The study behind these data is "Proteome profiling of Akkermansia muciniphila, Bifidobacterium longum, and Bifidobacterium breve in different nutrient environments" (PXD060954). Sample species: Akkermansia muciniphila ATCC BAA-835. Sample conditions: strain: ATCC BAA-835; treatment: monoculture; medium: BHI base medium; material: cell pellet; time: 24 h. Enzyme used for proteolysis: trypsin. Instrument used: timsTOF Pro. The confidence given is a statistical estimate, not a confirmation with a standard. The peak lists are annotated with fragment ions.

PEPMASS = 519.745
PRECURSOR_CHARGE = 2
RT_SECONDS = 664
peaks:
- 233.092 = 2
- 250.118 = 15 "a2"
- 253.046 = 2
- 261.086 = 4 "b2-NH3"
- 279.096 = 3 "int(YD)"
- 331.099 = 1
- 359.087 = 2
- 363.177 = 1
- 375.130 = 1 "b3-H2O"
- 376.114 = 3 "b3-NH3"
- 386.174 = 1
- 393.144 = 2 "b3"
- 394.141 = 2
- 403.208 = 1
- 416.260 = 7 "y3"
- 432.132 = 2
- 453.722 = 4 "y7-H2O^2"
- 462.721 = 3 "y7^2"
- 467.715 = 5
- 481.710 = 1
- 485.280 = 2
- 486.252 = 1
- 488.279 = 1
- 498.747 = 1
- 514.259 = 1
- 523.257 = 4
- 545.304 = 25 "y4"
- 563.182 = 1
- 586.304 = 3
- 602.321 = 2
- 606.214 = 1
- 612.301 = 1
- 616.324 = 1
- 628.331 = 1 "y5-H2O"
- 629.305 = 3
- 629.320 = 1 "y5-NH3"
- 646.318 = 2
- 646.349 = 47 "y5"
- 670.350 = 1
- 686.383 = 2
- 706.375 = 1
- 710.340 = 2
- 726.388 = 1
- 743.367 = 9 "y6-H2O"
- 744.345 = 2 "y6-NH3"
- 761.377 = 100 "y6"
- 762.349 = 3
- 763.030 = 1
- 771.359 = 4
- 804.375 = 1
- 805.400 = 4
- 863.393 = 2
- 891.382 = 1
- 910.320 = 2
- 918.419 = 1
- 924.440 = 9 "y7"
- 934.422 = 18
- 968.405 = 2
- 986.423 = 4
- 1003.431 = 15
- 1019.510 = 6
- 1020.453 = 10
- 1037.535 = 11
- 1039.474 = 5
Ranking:
- NYDTEQLR 0.99
Molecular formula: C43H67N13O17
Monoisotopic mass: 1037.4778 Da
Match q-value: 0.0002
Source protein: 30S ribosomal protein S1 (Amuc_0247, B2UME1)
Protein positions: 517-524
Protein's organism: Akkermansia muciniphila
Measured neutral mass: 1037.475 Da
Termini: one end was not made by the enzyme
Order not shown by the fragments: Q6-R8